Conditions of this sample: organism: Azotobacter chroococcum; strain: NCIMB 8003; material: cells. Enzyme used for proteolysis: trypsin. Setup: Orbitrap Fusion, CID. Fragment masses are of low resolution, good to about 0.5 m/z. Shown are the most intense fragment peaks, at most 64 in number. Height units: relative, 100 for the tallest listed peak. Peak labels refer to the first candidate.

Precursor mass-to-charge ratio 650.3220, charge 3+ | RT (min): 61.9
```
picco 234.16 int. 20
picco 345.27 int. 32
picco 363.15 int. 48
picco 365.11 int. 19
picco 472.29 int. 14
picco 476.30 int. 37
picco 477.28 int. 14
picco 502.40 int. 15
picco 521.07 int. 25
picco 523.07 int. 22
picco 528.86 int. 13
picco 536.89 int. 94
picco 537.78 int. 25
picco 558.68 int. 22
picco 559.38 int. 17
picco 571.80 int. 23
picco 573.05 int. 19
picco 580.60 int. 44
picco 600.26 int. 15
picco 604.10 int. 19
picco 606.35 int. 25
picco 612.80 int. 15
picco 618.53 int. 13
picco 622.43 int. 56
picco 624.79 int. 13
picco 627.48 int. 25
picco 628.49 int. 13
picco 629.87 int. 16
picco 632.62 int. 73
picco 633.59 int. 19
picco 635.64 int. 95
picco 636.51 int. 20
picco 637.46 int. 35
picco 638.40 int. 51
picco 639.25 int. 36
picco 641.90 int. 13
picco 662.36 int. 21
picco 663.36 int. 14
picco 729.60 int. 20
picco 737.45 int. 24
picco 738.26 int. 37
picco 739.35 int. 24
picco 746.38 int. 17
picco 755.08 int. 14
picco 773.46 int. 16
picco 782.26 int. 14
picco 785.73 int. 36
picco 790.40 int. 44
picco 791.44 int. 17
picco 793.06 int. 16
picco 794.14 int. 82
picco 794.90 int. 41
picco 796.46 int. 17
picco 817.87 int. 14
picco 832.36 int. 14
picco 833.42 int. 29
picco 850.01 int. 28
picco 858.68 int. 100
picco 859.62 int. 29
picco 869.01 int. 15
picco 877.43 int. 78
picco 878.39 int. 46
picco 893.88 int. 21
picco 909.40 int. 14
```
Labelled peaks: 234.16 y2; 363.15 y3; 476.30 y4; 662.36 y5; 790.40 y6; 877.43 y7; 521.07 y8++; 606.35 y10++; 793.06 y13++; 365.11 b4; 738.26 b7; 909.40 b9; 536.89 b10++; 580.60 b11++; 737.45 b13++; 794.14 b14++; 858.68 b15++; 477.28 y4 iso1; 791.44 y6 iso1; 878.39 y7 iso1
Assignment: GHGIPFEGNYSQWLESK (prob. 0.99)
Modified residues: none; Molecular formula: C89H125N23O27; Monoisotopic mass: 1947.9115 Da; Precursor error: +16.7 ppm; Intensity explained: 42%